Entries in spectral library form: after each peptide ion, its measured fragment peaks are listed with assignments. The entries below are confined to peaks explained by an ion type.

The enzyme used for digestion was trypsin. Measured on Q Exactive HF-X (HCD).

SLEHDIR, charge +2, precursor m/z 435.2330
173.131(100) a2
288.207(86) y2
669.339(50) y5
175.121(36) y1
201.126(34) b2
540.297(30) y4
326.167(27) y5-H2O^2
270.651(24) y4^2
110.073(21) imm. H
403.235(15) y3
582.258(13) b5
335.173(13) y5^2
391.715(13) y6^2
Estimated confidence: high

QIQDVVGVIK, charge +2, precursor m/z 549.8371
540.831(100) parent-H2O^2
214.158(72) a2
729.460(60) y7
857.519(58) y8
416.291(50) y4
515.361(42) y5
260.200(38) y2
147.115(37) y1
101.072(31) a1
468.215(30) b4-NH3
840.494(29) y8-NH3
614.431(25) y6
353.186(24) b3-NH3
420.258(24) y8-H2O^2
821.463(23) b8-H2O
722.392(21) b7-H2O
129.104(20) y1-H2O
242.153(20) b2
224.142(19) b2-H2O
225.126(18) b2-NH3
130.088(17) y1-NH3
244.096(16) int. QD
566.297(9) b5-H2O
371.196(9) int. DVVG
467.230(9) b4-H2O
567.287(8) b5-NH3
352.201(7) b3-H2O
665.373(6) b6-H2O
Estimated confidence: high

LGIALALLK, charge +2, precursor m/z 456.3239
628.447(100) y6
798.555(88) y8
557.409(37) y5
171.115(33) b2
143.120(24) a2
741.542(24) y7
369.254(22) int. IALA
260.199(22) y2
444.325(20) y4
539.364(17) b6
185.131(17) int. IA
256.168(16) int. ALA
373.284(15) y3
147.115(15) y1
199.183(14) int. LL-CO
284.202(12) b3
157.136(11) int. IA-CO
298.216(10) int. IAL
129.104(10) y1-H2O
355.238(9) b4
242.153(8) int. GIA
227.178(8) int. LL
130.088(7) y1-NH3
Estimated confidence: fairly high
Also possible: LGIALAIIK (very low)